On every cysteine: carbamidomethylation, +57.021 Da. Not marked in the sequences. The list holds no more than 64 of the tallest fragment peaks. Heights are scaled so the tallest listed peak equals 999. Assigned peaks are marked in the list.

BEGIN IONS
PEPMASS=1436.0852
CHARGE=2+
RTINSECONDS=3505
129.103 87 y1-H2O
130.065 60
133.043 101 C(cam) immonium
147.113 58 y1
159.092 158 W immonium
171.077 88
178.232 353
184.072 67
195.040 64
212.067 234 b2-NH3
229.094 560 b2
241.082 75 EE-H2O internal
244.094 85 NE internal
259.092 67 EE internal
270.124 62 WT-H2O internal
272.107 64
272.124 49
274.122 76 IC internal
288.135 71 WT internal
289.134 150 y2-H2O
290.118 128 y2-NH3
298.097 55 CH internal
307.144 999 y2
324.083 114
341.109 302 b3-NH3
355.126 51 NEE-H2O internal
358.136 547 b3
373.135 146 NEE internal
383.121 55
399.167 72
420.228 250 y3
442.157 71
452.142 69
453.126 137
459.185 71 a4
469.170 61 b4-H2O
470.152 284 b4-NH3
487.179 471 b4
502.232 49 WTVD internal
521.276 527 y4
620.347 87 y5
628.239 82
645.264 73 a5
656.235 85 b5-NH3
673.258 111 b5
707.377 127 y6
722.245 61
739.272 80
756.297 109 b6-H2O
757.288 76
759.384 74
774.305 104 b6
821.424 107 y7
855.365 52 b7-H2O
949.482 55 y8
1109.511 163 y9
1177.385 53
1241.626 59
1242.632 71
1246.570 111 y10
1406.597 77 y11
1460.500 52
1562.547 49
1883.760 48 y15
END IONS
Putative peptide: NNEEWTVDSCTECHCQNSVTICK (confidence 99%)
Modifications: only the fixed ones | Elemental formula: C113H175N35O45S4 | Monoisotopic mass: 2870.1364 Da | Precursor error: +6.8 ppm | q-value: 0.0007 | Species: Homo sapiens | Residues whose order the peaks leave open: V7-D8, S9-E12

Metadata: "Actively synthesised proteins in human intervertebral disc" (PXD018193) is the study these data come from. The sample was sourced from Homo sapiens. The proteins were cleaved with trypsin. Acquired on Orbitrap Fusion Lumos with HCD.